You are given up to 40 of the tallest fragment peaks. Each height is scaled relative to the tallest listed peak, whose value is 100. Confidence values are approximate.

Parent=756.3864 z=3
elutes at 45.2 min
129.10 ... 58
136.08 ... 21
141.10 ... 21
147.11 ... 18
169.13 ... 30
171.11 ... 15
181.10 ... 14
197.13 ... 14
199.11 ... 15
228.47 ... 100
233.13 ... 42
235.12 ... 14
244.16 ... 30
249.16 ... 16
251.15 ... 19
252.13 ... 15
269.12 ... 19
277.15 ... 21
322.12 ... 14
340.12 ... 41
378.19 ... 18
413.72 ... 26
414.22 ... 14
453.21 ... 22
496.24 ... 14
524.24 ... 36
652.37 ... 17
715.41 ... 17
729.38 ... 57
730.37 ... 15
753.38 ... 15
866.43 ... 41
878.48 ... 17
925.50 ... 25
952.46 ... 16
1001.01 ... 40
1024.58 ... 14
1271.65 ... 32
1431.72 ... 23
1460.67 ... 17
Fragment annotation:
| m/z | ion |
|---|---|
| 147.11 | y1 +K |
| 715.41 | y6 |
| 878.48 | y7 +Y |
| 1431.72 | y13 |
| 340.12 | b3 +SDH |
| 453.21 | b4 +L |
| 524.24 | b5 +A |
| 129.10 | y1-H2O |
| 322.12 | b3-H2O |
| 952.46 | b18-H2O++ |
| 136.08 | imm(Y) |
First choice: SDHLAPSKPADAAQYLQQQAK
Confidence: very likely
Modifications: none
Calculated monoisotopic mass: 2266.1342 Da
Precursor mass error: +1.4 ppm
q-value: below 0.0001

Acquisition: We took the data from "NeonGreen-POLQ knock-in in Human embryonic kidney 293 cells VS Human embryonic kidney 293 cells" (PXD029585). Origin (species): Homo sapiens. The sample: strain: HEK-293T; material: nuclear extract; extract: mNeonGreen-Trap immunoprecipitation. The sample was digested using trypsin. MS instrument: Orbitrap Exploris 480 | fragmentation: HCD.